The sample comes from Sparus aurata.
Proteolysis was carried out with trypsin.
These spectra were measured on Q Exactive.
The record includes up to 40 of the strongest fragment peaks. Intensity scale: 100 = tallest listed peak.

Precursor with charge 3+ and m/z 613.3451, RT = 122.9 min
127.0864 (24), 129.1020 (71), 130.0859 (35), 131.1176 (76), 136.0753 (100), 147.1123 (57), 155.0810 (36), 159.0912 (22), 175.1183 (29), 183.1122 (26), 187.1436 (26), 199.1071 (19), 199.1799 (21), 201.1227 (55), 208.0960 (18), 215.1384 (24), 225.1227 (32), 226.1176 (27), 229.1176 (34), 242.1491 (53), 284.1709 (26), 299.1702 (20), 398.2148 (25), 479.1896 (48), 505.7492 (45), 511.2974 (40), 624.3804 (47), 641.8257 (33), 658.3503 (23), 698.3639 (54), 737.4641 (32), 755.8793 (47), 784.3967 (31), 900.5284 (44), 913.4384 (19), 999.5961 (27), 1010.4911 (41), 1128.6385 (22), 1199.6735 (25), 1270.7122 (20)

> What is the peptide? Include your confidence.
LQGPATAAEVYLILNHK
Match confidence: 0.99

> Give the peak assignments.
mz,ion
127.0864,int. GP-28
129.1020,y1-18
130.0859,y1-17
136.0753,imm Y
147.1123,y1
155.0810,int. GP
201.1227,int. EV-28
225.1227,b2-17
226.1176,int. GPA
229.1176,int. EV
242.1491,b2
284.1709,y2
299.1702,b3
398.2148,y3
511.2974,y4
624.3804,y5
737.4641,y6
900.5284,y7
999.5961,y8
1128.6385,y9
1199.6735,y10
1270.7122,y11

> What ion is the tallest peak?
Ion: imm Y. m/z: 136.0753. Corresponds to the immonium ion of tyrosine.

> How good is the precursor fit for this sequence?
Calculation gives m/z 613.3439, hence an error of +2.0 ppm.